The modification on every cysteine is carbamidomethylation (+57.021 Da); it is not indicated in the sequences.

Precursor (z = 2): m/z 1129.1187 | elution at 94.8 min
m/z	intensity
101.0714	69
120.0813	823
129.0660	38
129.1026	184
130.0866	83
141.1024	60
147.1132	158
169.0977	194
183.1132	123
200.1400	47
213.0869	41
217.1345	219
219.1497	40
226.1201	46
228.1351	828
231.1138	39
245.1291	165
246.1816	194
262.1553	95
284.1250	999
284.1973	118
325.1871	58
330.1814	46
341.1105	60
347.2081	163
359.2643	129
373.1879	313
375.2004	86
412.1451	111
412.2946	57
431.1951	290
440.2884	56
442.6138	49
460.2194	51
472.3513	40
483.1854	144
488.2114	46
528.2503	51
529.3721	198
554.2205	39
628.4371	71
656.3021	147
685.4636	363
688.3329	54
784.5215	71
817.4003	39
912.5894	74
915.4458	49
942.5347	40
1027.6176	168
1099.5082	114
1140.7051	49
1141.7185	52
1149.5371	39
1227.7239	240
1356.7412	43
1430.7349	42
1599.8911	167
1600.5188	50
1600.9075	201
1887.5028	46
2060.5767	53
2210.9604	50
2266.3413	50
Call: AGVFPADPFQSLDQVGVGLLVK
Confidence in the match: 99%
Close rivals: none
Modified residues: none | Chemical formula: C105H165N25O30 | Calculated mass: 2256.2154 Da | Precursor error: +3.3 ppm | Matched intensity: 83% | Bonds covered: 16 of 21 | Protein: Pyruvate, phosphate dikinase (HMPREF9195_01459, A0AA87NQM2) | Precursor neutral mass: 2256.223 Da | Order not shown by the fragments: A1-G2, P5-D7, P8-Q10
Assigned peaks: 101.0714 = a2; 120.0813 = imm(F); 129.0660 = b2; 129.1026 = y1-H2O; 130.0866 = y1-NH3; 141.1024 = PA-CO internal; 147.1132 = y1; 169.0977 = PA internal; 200.1400 = a3; 213.0869 = DP internal; 217.1345 = FP-CO internal; 228.1351 = b3; 245.1291 = FP internal; 246.1816 = y2; 284.1250 = PAD internal; 284.1973 = GLL internal; 347.2081 = a4; 359.2643 = y3; 373.1879 = PFQ internal; 375.2004 = b4; 431.1951 = FPAD internal; 460.2194 = PFQS internal; 472.3513 = y4; 488.2114 = DPFQ internal; 528.2503 = PADPF internal; 529.3721 = y5; 628.4371 = y6; 656.3021 = PADPFQ internal; 685.4636 = y7; 688.3329 = PFQSLD internal; 784.5215 = y8; 912.5894 = y9; 1027.6176 = y10; 1099.5082 = b11-H2O; 1140.7051 = y11; 1141.7185 = y11 isotope; 1227.7239 = y12; 1599.8911 = y15; 1600.9075 = y15 isotope

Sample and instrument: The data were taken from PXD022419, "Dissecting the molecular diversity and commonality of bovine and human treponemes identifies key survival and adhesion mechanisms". Sample details: organism: Treponema sp. T19; material: cell pellet. The proteins underwent trypsin digestion. The mass spectrometer used for acquisition was Q Exactive.